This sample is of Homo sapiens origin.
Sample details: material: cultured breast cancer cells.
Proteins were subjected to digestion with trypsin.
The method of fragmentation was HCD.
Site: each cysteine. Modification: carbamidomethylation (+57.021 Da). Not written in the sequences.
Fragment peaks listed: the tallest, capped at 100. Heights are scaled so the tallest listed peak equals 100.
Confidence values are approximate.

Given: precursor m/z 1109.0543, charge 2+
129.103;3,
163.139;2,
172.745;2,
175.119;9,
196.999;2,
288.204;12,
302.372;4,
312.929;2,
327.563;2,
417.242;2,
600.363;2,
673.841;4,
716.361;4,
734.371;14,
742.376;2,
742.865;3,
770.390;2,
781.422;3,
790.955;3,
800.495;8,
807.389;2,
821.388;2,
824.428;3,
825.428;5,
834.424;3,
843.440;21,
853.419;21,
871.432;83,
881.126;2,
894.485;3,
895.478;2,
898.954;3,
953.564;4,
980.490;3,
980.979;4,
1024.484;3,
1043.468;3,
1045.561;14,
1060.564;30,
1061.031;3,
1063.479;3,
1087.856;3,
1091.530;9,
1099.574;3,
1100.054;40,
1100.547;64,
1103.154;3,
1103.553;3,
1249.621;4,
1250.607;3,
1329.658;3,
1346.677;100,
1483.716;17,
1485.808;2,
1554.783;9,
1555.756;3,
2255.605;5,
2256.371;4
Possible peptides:
#1 EKYELAHPPEEWKYELR: 0.99
Elemental formula: C103H149N25O30
Calculated monoisotopic mass: 2216.0902 Da
Precursor mass error: +1.7 ppm
Share of listed intensity explained: 74%
Bonds covered: 11 of 16
Protein: Focal adhesion kinase 1 (PTK2, Q05397)
Order taken from the database: E1-K2, P9-E11, W12-Y14
Annotated peaks:
1346.677  y10
871.432  b7
1100.547  prec-NH3 2+
1100.054  prec-H2O 2+
853.419  b7-H2O
843.440  a7
1483.716  y11
734.371  b6
288.204  y2
175.119  y1
1554.783  y12
825.428  y13-H2O 2+
1249.621  y9
716.361  b6-H2O
673.841  y10 2+
894.485  y6
898.954  y14 2+
1329.658  y10-NH3
980.490  y15 2+
834.424  y13 2+
742.376  y11 2+
417.242  y3